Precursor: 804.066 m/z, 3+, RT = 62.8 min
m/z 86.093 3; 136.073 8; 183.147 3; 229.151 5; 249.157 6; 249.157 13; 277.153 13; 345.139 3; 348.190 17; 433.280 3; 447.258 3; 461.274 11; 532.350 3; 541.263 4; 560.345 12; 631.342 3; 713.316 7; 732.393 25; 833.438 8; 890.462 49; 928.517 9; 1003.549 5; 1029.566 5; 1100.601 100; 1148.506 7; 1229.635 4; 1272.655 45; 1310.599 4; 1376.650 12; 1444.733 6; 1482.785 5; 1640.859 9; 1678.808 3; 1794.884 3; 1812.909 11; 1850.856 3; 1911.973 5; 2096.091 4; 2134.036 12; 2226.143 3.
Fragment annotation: 631.342 -> y5, 732.393 -> y6, 833.438 -> y7, 890.462 -> y8, 1003.549 -> y9, 1100.601 -> y10, 1229.635 -> y11, 1444.733 -> y13, 1640.859 -> y15, 1850.856 -> y17, 2134.036 -> y20, 277.153 -> b2, 348.190 -> b3, 461.274 -> b4, 560.345 -> b5, 1310.599 -> b12, 1678.808 -> b16, 249.157 -> a2, 433.280 -> a4, 532.350 -> a5, 345.139 -> int. TNE, 541.263 -> int. PVTNE
First choice: YLALVGDPVTNEPIGTTEQNLK with a calcium ion in place of two protons (+37.947 Da); the site is not settled (high)
Organism: Cuniculiplasma divulgatum

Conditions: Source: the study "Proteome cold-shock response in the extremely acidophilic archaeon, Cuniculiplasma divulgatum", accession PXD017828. The sample is from Cuniculiplasma divulgatum. Experimental condition: strain: S5 (JCM 30642T); material: cells; medium: modified DSMZ medium 88. Proteins were digested with trypsin.